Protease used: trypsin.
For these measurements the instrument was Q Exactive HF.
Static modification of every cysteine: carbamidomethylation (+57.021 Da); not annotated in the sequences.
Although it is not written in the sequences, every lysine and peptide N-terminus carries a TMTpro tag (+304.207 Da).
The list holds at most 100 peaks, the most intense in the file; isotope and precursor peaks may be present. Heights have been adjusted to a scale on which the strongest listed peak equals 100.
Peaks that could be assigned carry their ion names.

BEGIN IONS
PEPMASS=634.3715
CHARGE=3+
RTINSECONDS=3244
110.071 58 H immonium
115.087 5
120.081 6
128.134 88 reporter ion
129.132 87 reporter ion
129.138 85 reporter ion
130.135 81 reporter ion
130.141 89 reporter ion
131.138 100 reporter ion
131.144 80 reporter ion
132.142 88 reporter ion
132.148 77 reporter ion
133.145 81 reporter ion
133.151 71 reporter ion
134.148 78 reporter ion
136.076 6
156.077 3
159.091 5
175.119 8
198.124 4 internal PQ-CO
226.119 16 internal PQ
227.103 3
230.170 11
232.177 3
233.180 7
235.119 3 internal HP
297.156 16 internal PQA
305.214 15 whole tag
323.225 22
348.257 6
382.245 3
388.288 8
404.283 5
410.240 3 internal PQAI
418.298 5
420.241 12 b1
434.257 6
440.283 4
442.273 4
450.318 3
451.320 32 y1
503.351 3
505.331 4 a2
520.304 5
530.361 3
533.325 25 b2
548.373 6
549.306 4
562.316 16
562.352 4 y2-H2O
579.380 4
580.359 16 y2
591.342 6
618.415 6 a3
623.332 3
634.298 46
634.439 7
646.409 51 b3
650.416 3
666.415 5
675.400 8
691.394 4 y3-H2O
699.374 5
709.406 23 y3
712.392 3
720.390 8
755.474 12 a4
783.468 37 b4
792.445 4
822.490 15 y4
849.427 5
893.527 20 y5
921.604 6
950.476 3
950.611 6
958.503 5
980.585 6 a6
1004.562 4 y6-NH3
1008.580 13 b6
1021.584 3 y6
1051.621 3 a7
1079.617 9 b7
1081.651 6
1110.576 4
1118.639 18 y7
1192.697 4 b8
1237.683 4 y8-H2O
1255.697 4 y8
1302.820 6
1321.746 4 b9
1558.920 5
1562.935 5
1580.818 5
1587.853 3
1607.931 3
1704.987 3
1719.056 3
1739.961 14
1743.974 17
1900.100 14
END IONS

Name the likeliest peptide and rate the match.
DLIHPQAIEEK - 99%

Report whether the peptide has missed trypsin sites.
No.

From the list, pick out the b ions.
b1, b2, b3, b4, b6, b7, b8 and b9.

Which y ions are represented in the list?
y1, y2, y3, y4, y5, y6, y7 and y8.

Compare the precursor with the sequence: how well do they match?
The error is +0.6 ppm relative to the theoretical m/z of 634.3711.